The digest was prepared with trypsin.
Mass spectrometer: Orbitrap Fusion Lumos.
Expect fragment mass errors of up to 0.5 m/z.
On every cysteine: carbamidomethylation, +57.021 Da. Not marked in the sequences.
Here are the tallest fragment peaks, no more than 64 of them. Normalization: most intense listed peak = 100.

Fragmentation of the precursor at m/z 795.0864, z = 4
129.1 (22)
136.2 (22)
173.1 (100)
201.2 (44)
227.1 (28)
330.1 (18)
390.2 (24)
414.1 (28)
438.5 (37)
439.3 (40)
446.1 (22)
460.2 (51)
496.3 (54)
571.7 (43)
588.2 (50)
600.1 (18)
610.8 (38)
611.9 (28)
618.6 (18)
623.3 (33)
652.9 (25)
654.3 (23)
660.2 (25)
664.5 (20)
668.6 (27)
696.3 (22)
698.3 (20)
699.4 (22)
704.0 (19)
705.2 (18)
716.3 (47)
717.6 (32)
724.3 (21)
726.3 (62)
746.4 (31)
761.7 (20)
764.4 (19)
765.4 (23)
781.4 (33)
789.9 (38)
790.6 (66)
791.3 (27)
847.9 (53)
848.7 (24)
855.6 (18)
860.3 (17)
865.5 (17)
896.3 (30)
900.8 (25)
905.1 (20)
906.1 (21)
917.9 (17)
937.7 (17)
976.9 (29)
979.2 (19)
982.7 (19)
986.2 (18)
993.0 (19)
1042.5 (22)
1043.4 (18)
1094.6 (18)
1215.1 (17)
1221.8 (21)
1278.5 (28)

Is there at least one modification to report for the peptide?
No, none to report.

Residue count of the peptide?
Peptide length = 28 residues.

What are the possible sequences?
SLEVGHIETQDCNDEDDNDDGERTNSGR (99%)

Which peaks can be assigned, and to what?
173.1: a2
201.2: b2
330.1: b3
496.3: y9^2
610.8: y11^2
623.3: b6
847.9: y15^2
855.6: b15-H2O^2
865.5: b8
905.1: y16^2
1042.5: y18^2
1094.6: b10
1221.8: y21^2

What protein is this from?
Ubiquitin carboxyl-terminal hydrolase 12 (UBP12, P39538), residues 1179 to 1206.

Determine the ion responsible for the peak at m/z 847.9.
m/z 847.9 is labelled y15^2, which refers to the last 15 residues (DEDDNDDGERTNSGR), charge 2+.